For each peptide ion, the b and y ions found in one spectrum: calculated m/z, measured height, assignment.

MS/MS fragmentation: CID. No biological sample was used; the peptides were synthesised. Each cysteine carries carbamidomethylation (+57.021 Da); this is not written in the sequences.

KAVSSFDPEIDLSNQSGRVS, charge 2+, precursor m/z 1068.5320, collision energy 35
299.208,"1" <b(3)>
361.219,"1" <y(3)>
386.240,"1" <b(4)>
418.241,"1" <y(4)>
473.272,"1" <b(5)>
505.273,"2" <y(5)>
588.304,"1" <y(11)++>
595.290,"1" <b(11)++>
620.340,"3" <b(6)>
633.331,"1" <y(6)>
652.826,"1" <y(12)++>
695.348,"1" <b(13)++>
701.352,"1" <y(13)++>
735.367,"56" <b(7)>
747.374,"3" <y(7)>
752.370,"1" <b(14)++>
816.399,"1" <b(15)++>
832.400,"1" <y(15)++>
832.420,"1" <b(8)>
834.406,"7" <y(8)>
859.915,"1" <b(16)++>
888.426,"1" <b(17)++>
919.432,"1" <y(17)++>
947.490,"25" <y(9)>
961.463,"3" <b(9)>
966.477,"4" <b(18)++>
968.966,"1" <y(18)++>
1004.485,"2" <y(19)++>
1016.011,"12" <b(19)++>
1062.517,"2" <y(10)>
1074.547,"1" <b(10)>
1175.601,"5" <y(11)>
1189.573,"11" <b(11)>
1302.658,"3" <b(12)>
1304.644,"1" <y(12)>
1389.690,"1" <b(13)>
1401.697,"100" <y(13)>
1503.733,"1" <b(14)>
1516.724,"8" <y(14)>
1631.791,"1" <b(15)>
1663.792,"3" <y(15)>
1718.823,"1" <b(16)>
1750.824,"2" <y(16)>
1775.845,"1" <b(17)>
1837.856,"3" <y(17)>
1936.925,"1" <y(18)>

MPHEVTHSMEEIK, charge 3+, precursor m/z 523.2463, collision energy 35
147.113,"1" <y(1)>
183.583,"1" <b(3)++>
195.123,"1" <y(3)++>
229.101,"5" <b(2)>
248.105,"1" <b(4)++>
260.197,"57" <y(2)>
297.639,"1" <b(5)++>
325.165,"1" <y(5)++>
348.163,"5" <b(6)++>
366.159,"4" <b(3)>
368.681,"1" <y(6)++>
389.239,"2" <y(3)>
416.692,"9" <b(7)++>
437.210,"6" <y(7)++>
460.208,"4" <b(8)++>
487.734,"6" <y(8)++>
495.202,"36" <b(4)>
518.282,"1" <y(4)>
537.268,"8" <y(9)++>
590.250,"9" <b(10)++>
594.270,"2" <b(5)>
601.790,"22" <y(10)++>
649.323,"10" <y(5)>
654.771,"69" <b(11)++>
670.319,"100" <y(11)++>
695.318,"4" <b(6)>
711.313,"6" <b(12)++>
718.846,"100" <y(12)++>
736.355,"30" <y(6)>
832.377,"1" <b(7)>
873.413,"2" <y(7)>
919.409,"1" <b(8)>
974.461,"2" <y(8)>
1050.450,"1" <b(9)>
1073.530,"2" <y(9)>
1179.492,"1" <b(10)>
1202.572,"1" <y(10)>
1308.535,"1" <b(11)>

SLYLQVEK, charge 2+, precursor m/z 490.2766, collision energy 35
147.113,"1" <y(1)>
201.123,"20" <b(2)>
276.155,"2" <y(2)>
364.187,"11" <b(3)>
375.224,"4" <y(3)>
390.219,"14" <y(6)++>
446.761,"1" <y(7)++>
477.271,"4" <b(4)>
503.282,"7" <y(4)>
605.329,"2" <b(5)>
616.366,"23" <y(5)>
704.398,"2" <b(6)>
779.430,"100" <y(6)>
833.440,"5" <b(7)>
892.514,"1" <y(7)>

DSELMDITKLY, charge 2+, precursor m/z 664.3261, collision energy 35
182.081,"1" <y(1)>
203.066,"1" <b(2)>
295.165,"32" <y(2)>
319.200,"1" <y(5)++>
332.109,"4" <b(3)>
423.260,"16" <y(3)>
442.233,"1" <y(7)++>
445.193,"9" <b(4)>
498.775,"1" <y(8)++>
517.247,"42" <b(9)++>
524.308,"18" <y(4)>
563.297,"3" <y(9)++>
573.789,"48" <b(10)++>
576.233,"18" <b(5)>
606.813,"1" <y(10)++>
637.392,"6" <y(5)>
691.260,"10" <b(6)>
752.419,"16" <y(6)>
804.344,"22" <b(7)>
883.459,"13" <y(7)>
905.392,"30" <b(8)>
996.543,"3" <y(8)>
1033.487,"60" <b(9)>
1125.586,"1" <y(9)>
1146.571,"100" <b(10)>
1212.618,"1" <y(10)>